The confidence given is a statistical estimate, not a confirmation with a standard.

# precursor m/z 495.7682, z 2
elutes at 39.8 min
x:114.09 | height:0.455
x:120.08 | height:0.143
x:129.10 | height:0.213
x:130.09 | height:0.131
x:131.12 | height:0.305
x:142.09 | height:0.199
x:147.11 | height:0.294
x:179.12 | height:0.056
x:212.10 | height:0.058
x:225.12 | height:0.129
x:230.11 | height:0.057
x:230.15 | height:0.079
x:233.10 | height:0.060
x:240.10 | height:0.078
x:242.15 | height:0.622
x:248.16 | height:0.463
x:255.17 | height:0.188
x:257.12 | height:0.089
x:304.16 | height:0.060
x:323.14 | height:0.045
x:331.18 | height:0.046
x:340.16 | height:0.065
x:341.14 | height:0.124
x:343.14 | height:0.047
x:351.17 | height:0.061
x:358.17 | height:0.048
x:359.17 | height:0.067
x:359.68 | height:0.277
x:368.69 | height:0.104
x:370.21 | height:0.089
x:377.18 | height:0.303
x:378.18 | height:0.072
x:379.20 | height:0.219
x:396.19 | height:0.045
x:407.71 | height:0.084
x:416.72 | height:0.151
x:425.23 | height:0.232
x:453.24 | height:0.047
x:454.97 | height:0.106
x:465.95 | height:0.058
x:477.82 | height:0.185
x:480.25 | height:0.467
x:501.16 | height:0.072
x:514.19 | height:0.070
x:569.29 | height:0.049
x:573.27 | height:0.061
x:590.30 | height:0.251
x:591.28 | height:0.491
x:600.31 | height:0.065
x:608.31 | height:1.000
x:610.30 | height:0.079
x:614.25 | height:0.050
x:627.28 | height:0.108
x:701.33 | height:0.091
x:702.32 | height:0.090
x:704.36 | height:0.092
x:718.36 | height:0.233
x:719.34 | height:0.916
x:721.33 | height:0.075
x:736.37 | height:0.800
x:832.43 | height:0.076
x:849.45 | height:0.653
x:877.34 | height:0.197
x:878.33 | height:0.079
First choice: (+42.01)-VLQQTMTK
Certainty: confident, 99%
Molecular formula: C42H75N11O14S | Monoisotopic mass: 989.5216 Da | Intensity explained: 73% | Backbone bonds with an ion: 7 of 7 | From protein: Mitochondrial genome maintenance exonuclease 1 (MGME1, Q9BQP7) | Protein positions: 136-143 | Species: Homo sapiens | Measured neutral mass: 989.522 Da | Residues whose order the peaks leave open: none
Annotated peaks: y1 (147.11) | y2 (248.16) | y3 (379.20) | y4 (480.25) | y5 (608.31) | y6 (736.37) | y6(2+) (368.69) | y7 (849.45) | y7(2+) (425.23) | b1 (142.09) | b2 (255.17) | y1-H2O (129.10) | y1-NH3 (130.09) | y2-H2O (230.15) | y5-H2O (590.30) | y5-NH3 (591.28) | y6-H2O (718.36) | y6-NH3 (719.34) | y6-H2O(2+) (359.68) | y7-NH3 (832.43) | y7-NH3(2+) (416.72) | a1 (114.09) | internal QT-H2O (212.10) | internal QT (230.11) | internal TM (233.10) | internal LQ (242.15) | internal QQ (257.12) | internal QQT-H2O (340.16) | internal QQT (358.17) | internal LQQ (370.21)

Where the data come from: The sample comes from Homo sapiens. Digestion enzyme: trypsin. Dissociation method: HCD.